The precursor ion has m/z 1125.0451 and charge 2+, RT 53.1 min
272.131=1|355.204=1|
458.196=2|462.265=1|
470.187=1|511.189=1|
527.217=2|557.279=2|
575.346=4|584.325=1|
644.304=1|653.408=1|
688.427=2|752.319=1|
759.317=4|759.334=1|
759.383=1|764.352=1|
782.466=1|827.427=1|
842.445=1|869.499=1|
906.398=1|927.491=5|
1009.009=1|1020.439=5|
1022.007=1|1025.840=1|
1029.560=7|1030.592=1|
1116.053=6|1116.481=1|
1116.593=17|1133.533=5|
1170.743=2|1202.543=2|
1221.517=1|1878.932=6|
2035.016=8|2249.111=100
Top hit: VDGVGESDFNISPDEIIESVK - high
Modifications: none | Elemental formula: C97H153N23O38 | Intensity explained: 84% | Backbone bonds with an ion: 12 of 20 | Specificity: one end was not made by the enzyme | Order not shown by the fragments: V1-D2, G5-S7, P13-E15, E18-K21
Marked peaks: 462.265 -> y4, 575.346 -> y5 +I, 688.427 -> y6 +I, 1029.560 -> y9 +PDE, 1116.593 -> y10 +S, 1878.932 -> y17, 2035.016 -> y19 +GV, 272.131 -> b3 +VDG, 644.304 -> b7, 759.317 -> b8 +D, 906.398 -> b9 +F, 1020.439 -> b10 +N, 1133.533 -> b11 +I, 1009.009 -> y19-H2O²⁺, 1116.481 -> b11-NH3, 1202.543 -> b12-H2O, 1116.053 -> precursor-H2O²⁺, 2249.111 -> precursor

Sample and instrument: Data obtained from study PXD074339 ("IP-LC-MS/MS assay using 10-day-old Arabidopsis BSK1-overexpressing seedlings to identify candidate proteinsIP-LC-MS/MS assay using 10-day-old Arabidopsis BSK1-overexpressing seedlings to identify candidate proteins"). This one is from Arabidopsis thaliana. The sample: material: seedlings; time: 10 days; extract: anti-GFP immunoprecipitation. Peptides were produced with trypsin as the protease. Instrument used: timsTOF Pro. Fragmentation used: CID.